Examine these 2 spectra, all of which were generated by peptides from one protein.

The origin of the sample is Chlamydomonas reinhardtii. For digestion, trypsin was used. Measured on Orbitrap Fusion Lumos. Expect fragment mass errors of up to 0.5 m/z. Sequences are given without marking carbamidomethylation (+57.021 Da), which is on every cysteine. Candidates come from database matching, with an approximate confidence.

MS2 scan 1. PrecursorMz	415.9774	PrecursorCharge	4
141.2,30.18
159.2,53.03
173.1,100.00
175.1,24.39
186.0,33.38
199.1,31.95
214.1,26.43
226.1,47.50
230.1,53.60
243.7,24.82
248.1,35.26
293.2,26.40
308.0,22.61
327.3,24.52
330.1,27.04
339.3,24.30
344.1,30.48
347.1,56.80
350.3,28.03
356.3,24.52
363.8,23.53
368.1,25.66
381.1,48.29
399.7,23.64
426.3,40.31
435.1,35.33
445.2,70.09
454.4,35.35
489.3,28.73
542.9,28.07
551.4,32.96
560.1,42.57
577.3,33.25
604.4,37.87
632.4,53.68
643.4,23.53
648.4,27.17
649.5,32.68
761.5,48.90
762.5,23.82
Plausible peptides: {"QESVVDNKLASNKTK": "high, 99%"}
Assignments:
141.2,30.18 (?)
159.2,53.03 (?)
173.1,100.00 (?)
175.1,24.39 (?)
186.0,33.38 (?)
199.1,31.95 (?)
214.1,26.43 (?)
226.1,47.50 (?)
230.1,53.60 (a2)
243.7,24.82 (?)
248.1,35.26 (y2)
293.2,26.40 (?)
308.0,22.61 (?)
327.3,24.52 (?)
330.1,27.04 (?)
339.3,24.30 (?)
344.1,30.48 (?)
347.1,56.80 (?)
350.3,28.03 (?)
356.3,24.52 (?)
363.8,23.53 (?)
368.1,25.66 (?)
381.1,48.29 (y7(2+))
399.7,23.64 (?)
426.3,40.31 (?)
435.1,35.33 (?)
445.2,70.09 (y8(2+))
454.4,35.35 (?)
489.3,28.73 (?)
542.9,28.07 (b10(2+))
551.4,32.96 (?)
560.1,42.57 (y10(2+))
577.3,33.25 (y5)
604.4,37.87 (?)
632.4,53.68 (?)
643.4,23.53 (b12(2+))
648.4,27.17 (y6)
649.5,32.68 (?)
761.5,48.90 (y7)
762.5,23.82 (y7 13C)

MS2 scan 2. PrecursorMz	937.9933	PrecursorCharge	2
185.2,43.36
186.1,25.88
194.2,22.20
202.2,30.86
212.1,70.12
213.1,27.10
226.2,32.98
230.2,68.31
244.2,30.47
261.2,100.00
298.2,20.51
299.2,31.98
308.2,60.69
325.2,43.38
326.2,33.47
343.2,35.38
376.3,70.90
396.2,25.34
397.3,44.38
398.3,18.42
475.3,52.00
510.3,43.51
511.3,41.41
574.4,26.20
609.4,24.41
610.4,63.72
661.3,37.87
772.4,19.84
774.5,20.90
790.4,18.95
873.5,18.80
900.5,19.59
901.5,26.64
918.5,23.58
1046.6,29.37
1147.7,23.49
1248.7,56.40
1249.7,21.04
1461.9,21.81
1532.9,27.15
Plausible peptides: {"QTIANVTTKQESVVDNK": "high, 99%"}
Assignments:
185.2,43.36 (?)
186.1,25.88 (?)
194.2,22.20 (?)
202.2,30.86 (a2)
212.1,70.12 (b2-H2O)
213.1,27.10 (?)
226.2,32.98 (?)
230.2,68.31 (b2)
244.2,30.47 (y2-NH3)
261.2,100.00 (y2)
298.2,20.51 (?)
299.2,31.98 (?)
308.2,60.69 (?)
325.2,43.38 (b3-H2O)
326.2,33.47 (?)
343.2,35.38 (b3)
376.3,70.90 (y3)
396.2,25.34 (b4-H2O)
397.3,44.38 (b4-NH3)
398.3,18.42 (?)
475.3,52.00 (y4)
510.3,43.51 (b5-H2O)
511.3,41.41 (?)
574.4,26.20 (y5)
609.4,24.41 (b6-H2O)
610.4,63.72 (b6-NH3)
661.3,37.87 (y6)
772.4,19.84 (y7-H2O)
774.5,20.90 (?)
790.4,18.95 (y7)
873.5,18.80 (?)
900.5,19.59 (y8-H2O)
901.5,26.64 (y8-NH3)
918.5,23.58 (y8)
1046.6,29.37 (y9)
1147.7,23.49 (y10)
1248.7,56.40 (y11)
1249.7,21.04 (y11 13C)
1461.9,21.81 (y13)
1532.9,27.15 (y14)

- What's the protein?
  Small ribosomal subunit protein uS3c (rps3, A0A218N8I0).

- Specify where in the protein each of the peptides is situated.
  QTIANVTTKQESVVDNK (417-433), QESVVDNKLASNKTK (426-440).

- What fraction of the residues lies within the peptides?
  They cover 24 of 712 residues (3%).